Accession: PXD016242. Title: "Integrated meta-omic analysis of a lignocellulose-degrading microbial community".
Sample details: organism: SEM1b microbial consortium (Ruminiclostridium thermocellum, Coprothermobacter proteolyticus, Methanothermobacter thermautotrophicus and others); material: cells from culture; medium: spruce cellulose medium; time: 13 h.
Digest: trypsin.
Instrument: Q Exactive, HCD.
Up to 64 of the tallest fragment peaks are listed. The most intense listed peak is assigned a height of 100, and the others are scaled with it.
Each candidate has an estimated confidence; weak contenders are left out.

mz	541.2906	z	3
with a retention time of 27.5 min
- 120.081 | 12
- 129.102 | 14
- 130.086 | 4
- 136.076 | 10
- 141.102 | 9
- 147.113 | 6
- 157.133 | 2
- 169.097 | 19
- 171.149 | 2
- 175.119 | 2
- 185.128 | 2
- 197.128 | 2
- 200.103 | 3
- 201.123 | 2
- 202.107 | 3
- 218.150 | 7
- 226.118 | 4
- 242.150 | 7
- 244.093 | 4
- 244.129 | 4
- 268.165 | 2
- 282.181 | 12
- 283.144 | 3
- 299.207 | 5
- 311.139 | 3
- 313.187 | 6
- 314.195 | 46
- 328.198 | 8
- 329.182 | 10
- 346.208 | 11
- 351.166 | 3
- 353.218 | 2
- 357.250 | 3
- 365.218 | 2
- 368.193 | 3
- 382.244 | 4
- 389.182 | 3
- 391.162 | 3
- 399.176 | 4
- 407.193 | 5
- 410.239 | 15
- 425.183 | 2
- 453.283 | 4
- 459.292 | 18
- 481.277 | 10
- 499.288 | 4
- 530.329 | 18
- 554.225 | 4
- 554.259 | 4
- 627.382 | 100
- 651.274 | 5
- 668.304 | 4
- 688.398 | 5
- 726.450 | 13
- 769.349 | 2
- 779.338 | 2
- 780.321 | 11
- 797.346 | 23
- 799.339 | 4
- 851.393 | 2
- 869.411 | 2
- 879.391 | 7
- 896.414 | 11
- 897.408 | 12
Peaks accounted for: 147.113 y1, 218.150 y2, 346.208 y3, 459.292 y4, 530.329 y5, 627.382 y6, 314.195 y6^2, 726.450 y7, 244.129 b2, 407.193 b3, 554.259 b4, 668.304 b5, 797.346 b6, 399.176 b6^2, 896.414 b7, 129.102 y1-18, 130.086 y1-17, 201.123 y2-17, 328.198 y3-18, 329.182 y3-17, 226.118 b2-18, 389.182 b3-18, 651.274 b5-17, 779.338 b6-18, 780.321 b6-17, 879.391 b7-17, 769.349 a6, 141.102 int. PA-28, 157.133 int. AL-28, 169.097 int. PA, 185.128 int. AL, 197.128 int. VP, 200.103 int. QA, 242.150 int. LQ, 244.093 int. NE, 268.165 int. VPA, 282.181 int. PAL, 283.144 int. YF-28, 311.139 int. YF, 313.187 int. ALQ, 391.162 int. FNE, 410.239 int. PALQ, 425.183 int. YFN, 481.277 int. PALQA, 554.225 int. YFNE, 120.081 immonium F, 136.076 immonium Y
Sequences that fit:
- DKYFNEVVPALQAK - very strong
Formula: C75H116N18O22 | Calculated mass: 1620.8512 Da | Mass error: -0.7 ppm | Cleavages seen: 12 of 13